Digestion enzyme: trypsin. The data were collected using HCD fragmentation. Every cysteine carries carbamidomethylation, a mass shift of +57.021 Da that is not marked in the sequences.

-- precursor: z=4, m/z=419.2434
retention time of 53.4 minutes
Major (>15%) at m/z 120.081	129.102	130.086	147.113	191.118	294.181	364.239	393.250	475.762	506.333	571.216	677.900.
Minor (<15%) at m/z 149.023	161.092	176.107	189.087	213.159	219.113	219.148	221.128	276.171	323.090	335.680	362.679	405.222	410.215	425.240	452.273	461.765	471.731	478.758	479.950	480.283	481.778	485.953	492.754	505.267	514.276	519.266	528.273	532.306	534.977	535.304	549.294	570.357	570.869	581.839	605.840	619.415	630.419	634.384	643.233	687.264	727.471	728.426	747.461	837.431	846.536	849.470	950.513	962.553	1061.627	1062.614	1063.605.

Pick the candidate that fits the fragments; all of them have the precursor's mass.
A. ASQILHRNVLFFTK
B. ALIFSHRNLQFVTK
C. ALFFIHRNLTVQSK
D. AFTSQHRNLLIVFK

D
Matched b and y ions: 2 for A, 5 for B, 2 for C and 15 for D.

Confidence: 0.99
What each peak is:
147.11	y1
294.18	y2
393.25	y3
506.33	y4
619.42	y5
570.36	y9++
634.38	y10++
677.90	y11++
452.27	y11+++
728.43	y12++
485.95	y12+++
534.98	y13+++
219.11	b2
471.73	b8++
528.27	b9++
129.10	y1-H2O
130.09	y1-NH3
276.17	y2-H2O
519.27	b9-H2O++
191.12	a2
161.09	int TS-CO
189.09	int TS
213.16	int IV
120.08	imm F